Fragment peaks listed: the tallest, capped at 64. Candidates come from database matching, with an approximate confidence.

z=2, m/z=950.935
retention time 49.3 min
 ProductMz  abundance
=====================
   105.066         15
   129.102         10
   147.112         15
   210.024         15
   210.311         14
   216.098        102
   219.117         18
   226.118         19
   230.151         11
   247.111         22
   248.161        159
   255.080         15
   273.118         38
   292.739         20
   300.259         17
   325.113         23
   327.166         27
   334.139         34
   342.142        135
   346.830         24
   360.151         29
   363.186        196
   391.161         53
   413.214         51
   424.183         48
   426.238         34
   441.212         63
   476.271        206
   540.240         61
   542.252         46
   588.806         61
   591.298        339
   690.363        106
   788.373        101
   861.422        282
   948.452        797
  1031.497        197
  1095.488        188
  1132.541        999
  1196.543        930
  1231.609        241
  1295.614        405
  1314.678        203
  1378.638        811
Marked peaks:
- y11-CH4SO, 1132.541
- y11, 1196.543
- y13-CH4SO, 1378.638
- y9, 948.452
- y12, 1295.614
- y5, 591.298
- y8, 861.422
- y12-CH4SO, 1231.609
- y4, 476.271
- y10-CH4SO, 1031.497
- y3, 363.186
- y10, 1095.488
- y2, 248.161
- b4-H2O, 342.142
- y6, 690.363
- b2, 216.098
- b5-H2O, 441.212
- int(GSVM[+15.9949]), 391.161
- b6-CH4SO, 542.252
- b3, 273.118
- int(SVM[+15.9949]), 334.139
- b4, 360.151
- int(VM[+15.9949]), 247.111
- int(VM[+15.9949]-CO), 219.117
- y1, 147.112
- y2-H2O, 230.151
- y1-H2O, 129.102
Ranking:
1) SQGSVM[+15.9949]VTM[+15.9949]SGNVDIDTK, 99%
PTMs: oxidation on M6 and oxidation on M9
Theoretical neutral mass: 1899.8554 Da
Share of listed intensity explained: 90%
Cleavages seen: 14 of 17
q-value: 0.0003
Neutral mass: 1899.855 Da
Stretches of unproven order: S1-Q2, V5-M6, G11-N12

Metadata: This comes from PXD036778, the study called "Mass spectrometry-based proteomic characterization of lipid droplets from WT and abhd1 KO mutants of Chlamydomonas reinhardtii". In terms of species, the sample is from Chlamydomonas reinhardtii. Lipid droplets isolated by sucrose gradient flotation from French-press lysed N-starved cells, detergent and salt washed, trypsin digested, nanoLC-MS/MS on Q Exactive HF, label-free. Recorded for this sample: material: isolated lipid droplets; treatment: nitrogen starvation; genotype: wild type. enzyme=trypsin. The data come from Q Exactive HF.